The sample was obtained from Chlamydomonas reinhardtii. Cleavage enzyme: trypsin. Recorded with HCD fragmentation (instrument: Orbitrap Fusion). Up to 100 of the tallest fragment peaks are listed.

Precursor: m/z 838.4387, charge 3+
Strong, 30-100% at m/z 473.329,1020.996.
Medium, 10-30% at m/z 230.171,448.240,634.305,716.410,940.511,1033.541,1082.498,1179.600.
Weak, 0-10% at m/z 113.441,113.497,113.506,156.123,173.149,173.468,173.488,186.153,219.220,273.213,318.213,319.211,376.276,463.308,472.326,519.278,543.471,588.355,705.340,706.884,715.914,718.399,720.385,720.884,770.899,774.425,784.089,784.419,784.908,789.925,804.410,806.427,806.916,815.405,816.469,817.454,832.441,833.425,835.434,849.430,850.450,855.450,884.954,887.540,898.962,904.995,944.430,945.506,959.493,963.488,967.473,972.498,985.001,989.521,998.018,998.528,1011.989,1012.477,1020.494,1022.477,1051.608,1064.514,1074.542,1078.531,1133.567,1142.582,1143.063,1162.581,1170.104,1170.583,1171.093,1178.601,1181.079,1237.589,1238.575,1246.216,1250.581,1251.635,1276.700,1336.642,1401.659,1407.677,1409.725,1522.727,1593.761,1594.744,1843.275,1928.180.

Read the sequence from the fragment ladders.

Precursor m/z 838.4387, charge 3+, neutral mass 2512.294 Da.

Beginning at water plus a proton (19.018), read the y ions from the C-terminus:
y1 376.276: +357.258 = K(+229.16)
y2 473.329: +97.053 = P
y3 588.355: +115.026 = D
y5 816.469: +228.114 = a gap that could be D + L/I, or E + V
y6 945.506: +129.037 = E
y7 1074.542: +129.036 = E
MH+ - last y ion: 1438.76 = a gap, not read here

b ions read from the N-terminal end; the starting point is a proton (1.007):
b 448.240: +447.233 = a gap that could be A + M(+15.99), or M + S, after taking off the terminal +229.16
b 519.278: +71.038 = A
b 634.305: +115.027 = D
b 705.340: +71.035 = A
b 804.410: +99.070 = V
b 967.473: +163.063 = Y
b 1082.498: +115.025 = D

Across the two ladders, b 1082.498 to the complement of y 1074.542: 357.27 = K(+229.16)

Sequence with mass gaps: [447.233 Da]ADAVYDK(+229.16)EE[228.114 Da]DPK(+229.16).

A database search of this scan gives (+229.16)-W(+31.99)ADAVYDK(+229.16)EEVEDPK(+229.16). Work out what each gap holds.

447.233: (+229.16)-W(+31.99), 447.232 by calculation
228.114: VE, 228.111 by calculation
The whole peptide comes to 2512.294 Da, against 2512.294 measured.

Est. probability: 0.90
Explained peaks: y1 = 376.276, y2 = 473.329, y3 = 588.355, y5 = 816.469, y6 = 945.506, y7 = 1074.542, y8++ = 716.410, y10++ = 855.450, y11++ = 904.995, y12++ = 940.511, y13++ = 998.018, y14++ = 1033.541, b1 = 448.240, b2 = 519.278, b3 = 634.305, b4 = 705.340, b5 = 804.410, b6 = 967.473, b7 = 1082.498, b8++ = 720.385, b9++ = 784.908, b10++ = 849.430, b11++ = 898.962, b12++ = 963.488, b13++ = 1020.996, y13-NH3++ = 989.521, b13-H2O++ = 1011.989, b13-NH3++ = 1012.477, parent-H2O+++ = 832.441, cleaved tag = 230.171, b8++ isotope = 720.884